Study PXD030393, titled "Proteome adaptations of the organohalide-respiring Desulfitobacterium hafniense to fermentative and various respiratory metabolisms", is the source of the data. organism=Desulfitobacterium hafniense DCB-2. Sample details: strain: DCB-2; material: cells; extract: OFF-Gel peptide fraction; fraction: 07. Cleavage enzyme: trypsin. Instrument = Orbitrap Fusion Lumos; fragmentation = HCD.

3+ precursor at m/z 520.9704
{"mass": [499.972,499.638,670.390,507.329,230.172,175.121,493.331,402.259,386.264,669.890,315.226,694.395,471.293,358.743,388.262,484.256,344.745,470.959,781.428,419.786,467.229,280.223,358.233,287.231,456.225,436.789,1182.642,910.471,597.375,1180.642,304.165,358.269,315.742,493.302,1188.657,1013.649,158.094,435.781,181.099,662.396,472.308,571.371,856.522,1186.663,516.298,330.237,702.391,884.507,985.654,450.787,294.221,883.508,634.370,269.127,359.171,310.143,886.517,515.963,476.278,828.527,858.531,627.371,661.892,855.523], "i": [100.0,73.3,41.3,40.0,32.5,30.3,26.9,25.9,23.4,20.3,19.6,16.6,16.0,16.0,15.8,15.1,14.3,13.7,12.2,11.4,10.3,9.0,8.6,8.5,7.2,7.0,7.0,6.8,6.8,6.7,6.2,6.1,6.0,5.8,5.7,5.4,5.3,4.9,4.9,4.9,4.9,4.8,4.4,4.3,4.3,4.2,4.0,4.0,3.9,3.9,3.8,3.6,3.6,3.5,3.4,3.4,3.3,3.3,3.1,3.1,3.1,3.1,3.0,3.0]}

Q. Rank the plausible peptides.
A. (tmt)-K(tmt)ESPLPM(ox)ER
Match confidence: 90%
Other candidates: (tmt)-K(tmt)ESPLP(ox)MER 10%
Same sequence; the site is what is uncertain.

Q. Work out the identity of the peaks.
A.
| m/z | ion |
|---|---|
| 175.121 | y1 |
| 304.165 | y2 |
| 294.221 | b1^2 |
| 358.743 | b2^2 |
| 402.259 | b3^2 |
| 450.787 | b4^2 |
| 1013.649 | b5 |
| 507.329 | b5^2 |
| 158.094 | y1-17 |
| 484.256 | y4-64 |
| 694.395 | y6-64 |
| 781.428 | y7-64 |
| 910.471 | y8-64 |
| 985.654 | a5 |
| 499.638 | precursor-64^3 |
| 230.172 | tag ion |
| 499.972 | precursor-64^3 13C |

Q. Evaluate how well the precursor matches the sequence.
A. +9.4 ppm, based on a calculated m/z of 520.9655.

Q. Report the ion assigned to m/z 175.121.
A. At m/z 175.121 the ion is y1, which denotes the last residue (R), charge 1+.

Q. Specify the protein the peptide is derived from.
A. Flagellar biosynthesis protein FlhF (Dhaf_4133, B8FTQ0), residues 79 to 87.

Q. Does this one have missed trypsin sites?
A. Yes: after K1 (1 in all).